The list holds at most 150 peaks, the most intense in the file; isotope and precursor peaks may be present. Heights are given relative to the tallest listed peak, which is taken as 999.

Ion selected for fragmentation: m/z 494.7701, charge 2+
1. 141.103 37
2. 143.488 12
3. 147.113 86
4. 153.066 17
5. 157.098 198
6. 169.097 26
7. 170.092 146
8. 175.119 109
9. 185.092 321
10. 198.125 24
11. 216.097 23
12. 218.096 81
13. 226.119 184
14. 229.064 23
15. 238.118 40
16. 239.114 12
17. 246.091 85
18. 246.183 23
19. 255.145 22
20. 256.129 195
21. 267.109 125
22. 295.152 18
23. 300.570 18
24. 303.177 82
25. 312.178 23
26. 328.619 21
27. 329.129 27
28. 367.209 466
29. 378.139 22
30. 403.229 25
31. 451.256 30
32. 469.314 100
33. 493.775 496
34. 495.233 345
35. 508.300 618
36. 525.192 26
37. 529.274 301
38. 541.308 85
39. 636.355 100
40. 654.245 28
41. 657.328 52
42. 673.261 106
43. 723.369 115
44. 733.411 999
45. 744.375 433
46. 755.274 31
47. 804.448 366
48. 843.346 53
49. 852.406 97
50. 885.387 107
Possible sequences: {"SPAPQPVHR": 0.99}
PTMs: none | Calculated monoisotopic mass: 987.5250 Da | Backbone bonds with an ion: 7 of 8 | Measured neutral mass: 987.526 Da | Residues whose order the peaks leave open: P6-V7
Peak assignments:
- y1, 175.119
- y2, 312.178
- y4, 508.300
- y5, 636.355
- y6, 733.411
- y6++, 367.209
- y7, 804.448
- y8++, 451.256
- b2, 185.092
- b3, 256.129
- y2-NH3, 295.152
- b3-H2O, 238.118
- a2, 157.098
- internal PA-CO, 141.103
- internal PA, 169.097
- internal PQ-CO, 198.125
- internal PQ, 226.119

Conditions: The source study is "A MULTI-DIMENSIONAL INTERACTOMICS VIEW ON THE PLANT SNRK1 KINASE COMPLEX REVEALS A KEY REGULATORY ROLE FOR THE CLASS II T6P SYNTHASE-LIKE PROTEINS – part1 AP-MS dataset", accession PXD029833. Origin (species): Arabidopsis thaliana. The protein sample was treated with trypsin for digestion.